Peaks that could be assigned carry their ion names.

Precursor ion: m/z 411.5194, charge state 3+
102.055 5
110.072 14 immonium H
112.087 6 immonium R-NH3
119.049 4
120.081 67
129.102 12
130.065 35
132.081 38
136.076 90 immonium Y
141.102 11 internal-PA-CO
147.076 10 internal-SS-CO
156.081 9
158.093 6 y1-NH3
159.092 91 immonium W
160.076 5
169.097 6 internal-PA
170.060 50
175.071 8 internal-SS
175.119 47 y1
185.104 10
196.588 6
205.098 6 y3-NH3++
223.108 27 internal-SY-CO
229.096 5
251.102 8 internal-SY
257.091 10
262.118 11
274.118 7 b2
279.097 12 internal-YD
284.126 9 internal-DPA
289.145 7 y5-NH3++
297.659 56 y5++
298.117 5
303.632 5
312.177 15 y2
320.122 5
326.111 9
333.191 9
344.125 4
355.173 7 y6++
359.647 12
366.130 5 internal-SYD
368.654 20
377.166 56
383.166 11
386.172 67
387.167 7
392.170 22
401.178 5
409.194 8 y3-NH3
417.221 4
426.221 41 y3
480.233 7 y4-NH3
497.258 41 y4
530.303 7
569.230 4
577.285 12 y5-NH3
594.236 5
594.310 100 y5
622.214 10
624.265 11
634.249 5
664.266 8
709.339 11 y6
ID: WSSYDPANHR, 99%
Calculated monoisotopic mass: 1231.5370 Da
Precursor mass error: -0.5 ppm
Protein: Pre-mRNA-splicing factor Slu7 (Slu7, Q9VAQ7)
Residues: 168-177
Species: Drosophila melanogaster
Observed mass: 1231.536 Da

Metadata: Organism of origin: Drosophila melanogaster. The peptides come from proteins digested with trypsin. Fragmentation was carried out by HCD, with Q Exactive as the instrument.